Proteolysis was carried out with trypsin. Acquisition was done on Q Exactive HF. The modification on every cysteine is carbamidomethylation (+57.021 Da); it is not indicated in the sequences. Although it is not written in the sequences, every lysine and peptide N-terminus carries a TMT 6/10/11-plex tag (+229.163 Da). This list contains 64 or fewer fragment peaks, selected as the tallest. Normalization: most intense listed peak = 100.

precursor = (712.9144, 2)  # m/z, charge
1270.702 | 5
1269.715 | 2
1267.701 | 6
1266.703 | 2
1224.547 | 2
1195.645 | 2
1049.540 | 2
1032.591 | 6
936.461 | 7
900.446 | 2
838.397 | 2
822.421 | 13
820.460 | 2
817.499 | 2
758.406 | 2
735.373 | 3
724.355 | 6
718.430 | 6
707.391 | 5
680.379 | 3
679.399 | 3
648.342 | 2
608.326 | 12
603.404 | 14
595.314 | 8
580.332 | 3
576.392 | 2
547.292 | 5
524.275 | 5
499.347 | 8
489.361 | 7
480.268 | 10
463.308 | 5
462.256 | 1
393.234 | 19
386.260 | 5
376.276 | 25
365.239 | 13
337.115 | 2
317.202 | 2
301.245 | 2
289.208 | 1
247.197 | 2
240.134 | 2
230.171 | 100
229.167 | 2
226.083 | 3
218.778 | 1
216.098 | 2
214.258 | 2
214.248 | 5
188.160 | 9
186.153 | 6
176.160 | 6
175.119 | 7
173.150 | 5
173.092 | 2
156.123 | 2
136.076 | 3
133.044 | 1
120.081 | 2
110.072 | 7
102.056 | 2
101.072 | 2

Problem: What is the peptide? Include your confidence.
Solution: {"YSQVDNLK": 0.99}

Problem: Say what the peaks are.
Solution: 101.072 [imm Q], 136.076 [imm Y], 230.171 [intact tag], 365.239 [a1+], 376.276 [y1+], 393.234 [b1+], 462.256 [b2-H2O+], 480.268 [b2+], 489.361 [y2+], 580.332 [a3+], 603.404 [y3+], 608.326 [b3+], 679.399 [a4+], 707.391 [b4+], 718.430 [y4+], 817.499 [y5+], 822.421 [b5+], 936.461 [b6+], 1032.591 [y7+], 1049.540 [b7+]